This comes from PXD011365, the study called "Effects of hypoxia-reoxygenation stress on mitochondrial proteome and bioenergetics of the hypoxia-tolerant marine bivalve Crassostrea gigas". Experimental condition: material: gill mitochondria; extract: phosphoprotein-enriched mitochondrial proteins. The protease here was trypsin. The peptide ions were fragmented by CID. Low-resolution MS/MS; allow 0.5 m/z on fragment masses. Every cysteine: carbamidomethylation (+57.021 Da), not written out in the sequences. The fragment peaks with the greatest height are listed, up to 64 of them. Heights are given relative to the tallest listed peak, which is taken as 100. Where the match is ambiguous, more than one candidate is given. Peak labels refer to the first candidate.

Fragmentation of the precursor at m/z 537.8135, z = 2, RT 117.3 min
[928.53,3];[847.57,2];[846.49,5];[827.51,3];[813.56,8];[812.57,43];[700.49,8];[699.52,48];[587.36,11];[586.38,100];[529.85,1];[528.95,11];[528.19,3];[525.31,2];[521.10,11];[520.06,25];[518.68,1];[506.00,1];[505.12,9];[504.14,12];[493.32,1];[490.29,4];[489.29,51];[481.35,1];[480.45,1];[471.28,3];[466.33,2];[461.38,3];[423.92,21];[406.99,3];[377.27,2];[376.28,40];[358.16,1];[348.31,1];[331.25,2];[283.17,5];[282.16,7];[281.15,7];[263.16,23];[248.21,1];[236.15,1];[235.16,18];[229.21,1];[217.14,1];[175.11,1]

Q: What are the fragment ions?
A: 235.16 = a2, 248.21 = y2, 263.16 = b2, 376.28 = b3, 377.27 = b3 13C, 406.99 = y7^2, 461.38 = a4, 489.29 = y4 or b4, 528.95 = prec-H2O^2, 586.38 = y5, 587.36 = y5 13C, 699.52 = y6, 700.49 = y6 13C, 812.57 = y7, 813.56 = y7 13C, 827.51 = b7, 928.53 = b8

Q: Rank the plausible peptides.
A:
1. DFLLPQLTK | 99%

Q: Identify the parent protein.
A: FYVE, RhoGEF and PH domain-containing protein 1 (A0A8W8LS32), residues 617 to 625; number of other genes with the same peptide: 3.